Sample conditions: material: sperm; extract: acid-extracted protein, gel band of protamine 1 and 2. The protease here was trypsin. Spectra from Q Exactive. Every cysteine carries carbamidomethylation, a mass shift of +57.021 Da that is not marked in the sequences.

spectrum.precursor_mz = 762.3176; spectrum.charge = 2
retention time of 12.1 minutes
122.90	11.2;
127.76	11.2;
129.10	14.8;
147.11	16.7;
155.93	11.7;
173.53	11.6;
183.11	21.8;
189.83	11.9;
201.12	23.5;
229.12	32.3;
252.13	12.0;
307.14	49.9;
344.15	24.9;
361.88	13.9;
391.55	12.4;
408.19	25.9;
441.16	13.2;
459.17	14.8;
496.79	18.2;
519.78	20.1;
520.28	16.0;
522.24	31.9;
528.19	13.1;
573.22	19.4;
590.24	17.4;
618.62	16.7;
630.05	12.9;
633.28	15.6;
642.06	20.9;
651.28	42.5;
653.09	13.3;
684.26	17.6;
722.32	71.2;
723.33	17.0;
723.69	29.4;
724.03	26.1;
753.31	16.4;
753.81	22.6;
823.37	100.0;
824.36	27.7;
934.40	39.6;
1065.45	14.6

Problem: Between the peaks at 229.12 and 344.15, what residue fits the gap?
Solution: The separation is 115.03, consistent with aspartate (D) at residue mass 115.03.

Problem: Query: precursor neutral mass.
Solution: 1522.621 Da. Working: subtract the proton mass 1.00728 from the m/z, then multiply by 2.

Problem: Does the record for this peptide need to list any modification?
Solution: No, none to report.

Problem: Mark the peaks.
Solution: [(147.11, "y1 +K"), (307.14, "y2 +C"), (408.19, "y3 +T"), (522.24, "y4 +N"), (651.28, "y5 +E"), (722.32, "y6 +A"), (823.37, "y7 +T"), (1065.45, "y9 +NQ"), (229.12, "b2 +LD"), (344.15, "b3 +D"), (459.17, "b4 +D"), (573.22, "b5 +N"), (129.10, "y1-H2O"), (934.40, "y8-NH3"), (441.16, "b4-H2O"), (684.26, "b6-NH3"), (201.12, "a2"), (753.31, "p-H2O^2"), (753.81, "p-NH3^2")]

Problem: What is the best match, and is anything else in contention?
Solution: LDDDNQTAENTCK [0.99]

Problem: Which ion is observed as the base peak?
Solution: Assignment for m/z 823.37: y7, i.e. the last 7 residues (TAENTCK), charge 1+.

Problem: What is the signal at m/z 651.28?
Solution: m/z 651.28 represents y5, namely the last 5 residues (ENTCK), charge 1+.

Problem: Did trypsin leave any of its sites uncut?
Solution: None were missed.

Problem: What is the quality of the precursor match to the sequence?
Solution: The m/z should be 762.3176 in theory, so the error is +0.1 ppm.